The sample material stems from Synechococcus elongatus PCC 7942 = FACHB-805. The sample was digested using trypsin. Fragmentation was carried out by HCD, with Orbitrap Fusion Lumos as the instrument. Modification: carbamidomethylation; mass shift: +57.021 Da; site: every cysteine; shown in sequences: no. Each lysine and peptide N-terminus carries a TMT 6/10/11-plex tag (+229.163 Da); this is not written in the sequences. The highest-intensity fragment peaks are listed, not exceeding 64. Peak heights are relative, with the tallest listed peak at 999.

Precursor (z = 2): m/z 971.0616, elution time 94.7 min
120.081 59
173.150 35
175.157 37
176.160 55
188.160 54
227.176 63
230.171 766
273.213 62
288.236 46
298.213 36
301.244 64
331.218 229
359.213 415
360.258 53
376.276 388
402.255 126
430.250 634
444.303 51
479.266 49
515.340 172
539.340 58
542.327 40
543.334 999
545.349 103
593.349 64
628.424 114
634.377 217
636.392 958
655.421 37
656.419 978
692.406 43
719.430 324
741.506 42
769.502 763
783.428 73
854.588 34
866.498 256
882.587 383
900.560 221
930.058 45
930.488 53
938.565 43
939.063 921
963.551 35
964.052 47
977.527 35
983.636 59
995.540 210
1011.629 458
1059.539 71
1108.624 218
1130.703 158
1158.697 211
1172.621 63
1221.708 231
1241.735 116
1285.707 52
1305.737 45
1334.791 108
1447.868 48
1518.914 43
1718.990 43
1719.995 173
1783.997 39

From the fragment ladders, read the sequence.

The precursor appears at m/z 971.0616 with charge 2+; its neutral mass is 1940.109 Da.

y ladder from the C-terminus, baseline water + proton = 19.018:
y1 376.276: +357.258 = K(+229.16)
y2 539.340: +163.064 = Y
y3 636.392: +97.052 = P
y4 783.428: +147.036 = M(+15.99)
y5 930.488: +147.060 = F
y6 1059.539: +129.051 = E
y7 1172.621: +113.082 = L/I
y8 1285.707: +113.086 = L/I
Gap from the last y ion to MH+: 655.41 = an unresolved gap

b series (read from the N-terminus; start 1.007, a proton):
b1 359.213: +358.206 = E with the terminal +229.16
b2 430.250: +71.037 = A
b3 543.334: +113.084 = L/I
b4 656.419: +113.085 = L/I
b5 769.502: +113.083 = L/I
b6 882.587: +113.085 = L/I
b7 1011.629: +129.042 = E
b8 1158.697: +147.068 = F
b9 1305.737: +147.040 = M(+15.99)
Gap between the last b ion and the whole peptide (MH+, less water): 617.37 = an unresolved gap

The match is EALILLEFM[+15.9949]PYK (calculated mass 1940.110 Da). Caveat: nothing in these steps tells L from I.

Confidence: 0.99
Explained peaks:
y1 +K	376.28
y2 +Y	539.34
y3 +P	636.39
y4 +M[+15.9949]	783.43
y5 +F	930.49
y6 +E	1059.54
y7 +L	1172.62
y8 +L	1285.71
b1 +E	359.21
b2 +A	430.25
b3 +L	543.33
b4 +I	656.42
b5 +L	769.50
b6 +L	882.59
b7 +E	1011.63
b8 +F	1158.70
b9 +M[+15.9949]	1305.74
y4-CH4SO	719.43
y5-CH4SO	866.50
y6-CH4SO	995.54
y7-CH4SO	1108.62
y8-CH4SO	1221.71
y9-CH4SO	1334.79
y10-CH4SO	1447.87
y11-CH4SO	1518.91
b9-CH4SO	1241.74
a1	331.22
a2	402.26
a3	515.34
a4	628.42
a5	741.51
a6	854.59
a7	983.64
a8	1130.70
prec-CH4SO^2	939.06
internal LI	227.18
internal ALI	298.21
immonium F	120.08
tag ion	230.17